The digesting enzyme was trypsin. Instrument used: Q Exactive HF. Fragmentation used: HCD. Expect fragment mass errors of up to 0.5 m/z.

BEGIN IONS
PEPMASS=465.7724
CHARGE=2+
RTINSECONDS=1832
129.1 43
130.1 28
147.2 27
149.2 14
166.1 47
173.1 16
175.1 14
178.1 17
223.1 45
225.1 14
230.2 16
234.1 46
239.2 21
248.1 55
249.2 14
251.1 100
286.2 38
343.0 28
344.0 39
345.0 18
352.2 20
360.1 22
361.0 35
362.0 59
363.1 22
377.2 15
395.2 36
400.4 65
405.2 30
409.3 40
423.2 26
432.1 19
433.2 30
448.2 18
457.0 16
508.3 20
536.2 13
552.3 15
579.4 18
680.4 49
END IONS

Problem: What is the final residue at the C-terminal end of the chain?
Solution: The residue is lysine (K).

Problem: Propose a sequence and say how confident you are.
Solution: {"LHTALFTK": "99%"}

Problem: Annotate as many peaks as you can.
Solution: y1 (147.2); y2 (248.1); y3 (395.2); y4 (508.3); y5 (579.4); y6 (680.4); y7(2+) (409.3); b2 (251.1); b3 (352.2); b4 (423.2); b5 (536.2); y1-18 (129.1); y3-18 (377.2); b4-18 (405.2); a2 (223.1); precursor-18(2+) (457.0)

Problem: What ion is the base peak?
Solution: Ion b2 is the peak at m/z 251.1: the first 2 residues (LH), charge 1+.

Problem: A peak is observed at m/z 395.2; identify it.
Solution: The peak at m/z 395.2 comes from y3, that is, the last 3 residues (FTK), charge 1+.

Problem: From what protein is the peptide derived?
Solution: Phosphatidylinositol 3,4,5-trisphosphate-dependent Rac exchanger 1 protein (PREX1, Q8TCU6), residues 1463 to 1470.